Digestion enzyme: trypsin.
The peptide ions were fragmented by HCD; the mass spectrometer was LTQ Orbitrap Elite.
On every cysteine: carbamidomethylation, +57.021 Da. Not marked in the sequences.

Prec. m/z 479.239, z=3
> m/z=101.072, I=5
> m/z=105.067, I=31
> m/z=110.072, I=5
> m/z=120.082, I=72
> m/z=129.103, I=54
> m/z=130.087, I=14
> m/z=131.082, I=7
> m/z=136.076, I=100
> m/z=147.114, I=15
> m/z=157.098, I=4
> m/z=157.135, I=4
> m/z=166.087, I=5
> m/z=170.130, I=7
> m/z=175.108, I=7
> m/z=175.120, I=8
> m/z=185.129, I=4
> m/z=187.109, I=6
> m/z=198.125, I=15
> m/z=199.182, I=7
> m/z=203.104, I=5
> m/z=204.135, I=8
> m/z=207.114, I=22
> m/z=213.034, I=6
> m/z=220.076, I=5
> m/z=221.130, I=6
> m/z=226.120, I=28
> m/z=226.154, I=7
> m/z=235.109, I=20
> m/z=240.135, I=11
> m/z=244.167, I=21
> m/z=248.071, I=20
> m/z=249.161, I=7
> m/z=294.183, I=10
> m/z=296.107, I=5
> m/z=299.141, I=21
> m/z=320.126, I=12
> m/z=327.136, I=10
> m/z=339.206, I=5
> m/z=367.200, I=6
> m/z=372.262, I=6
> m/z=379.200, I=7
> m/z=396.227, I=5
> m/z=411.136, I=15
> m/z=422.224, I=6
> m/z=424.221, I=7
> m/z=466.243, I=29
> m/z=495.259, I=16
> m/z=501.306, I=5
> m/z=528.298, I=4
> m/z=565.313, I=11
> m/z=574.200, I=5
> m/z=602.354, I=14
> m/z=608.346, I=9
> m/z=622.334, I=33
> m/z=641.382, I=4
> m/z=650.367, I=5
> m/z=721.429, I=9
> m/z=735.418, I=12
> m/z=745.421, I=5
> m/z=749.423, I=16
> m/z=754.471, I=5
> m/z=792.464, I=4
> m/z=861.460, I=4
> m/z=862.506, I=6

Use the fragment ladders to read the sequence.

Precursor m/z 479.239 at 3+ works out to 1434.695 Da neutral mass.

y ladder as read from the C-terminus, with water plus a proton (19.018) as the base:
y1 147.114: +128.096 = K
y2 244.167: +97.053 = P
y3 372.262: +128.095 = K
y4 501.306: +129.044 = E
y5 602.354: +101.048 = T
y6 749.423: +147.069 = F
y7 862.506: +113.083 = L/I
Interval from the last y ion to the full peptide (MH+): 573.20 = a stretch of undetermined residues

The b series goes from the N-terminus, and its starting value is a proton (1.007):
b2 248.071: +247.064 = maybe C(+57.02) + S; order not shown
b3 411.136: +163.065 = Y
b4 574.200: +163.064 = Y

Together the steps give <gap 247.064>YYLFTEKPK, with each open stretch written as its mass. Each L may be isoleucine.

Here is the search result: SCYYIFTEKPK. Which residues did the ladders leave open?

Gap 247.064 -> SC(+57.02) (247.063)
The whole peptide comes to 1434.685 Da, against 1434.695 measured.

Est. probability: 99%
Fragment annotation:
| m/z | ion |
|---|---|
| 120.082 | immonium F |
| 129.103 | y1-H2O |
| 130.087 | y1-NH3 |
| 136.076 | immonium Y |
| 147.114 | y1 |
| 220.076 | a2 |
| 226.154 | y2-H2O |
| 244.167 | y2 |
| 248.071 | b2 |
| 372.262 | y3 |
| 411.136 | b3 |
| 501.306 | y4 |
| 574.200 | b4 |
| 602.354 | y5 |
| 749.423 | y6 |
| 862.506 | y7 |
Likely also present: YALIAGYGK (2+), giving y2 204.135, b2 235.109, y3 367.200, y4 424.221, y5 495.259, y6 608.346, y7 721.429, y8 792.464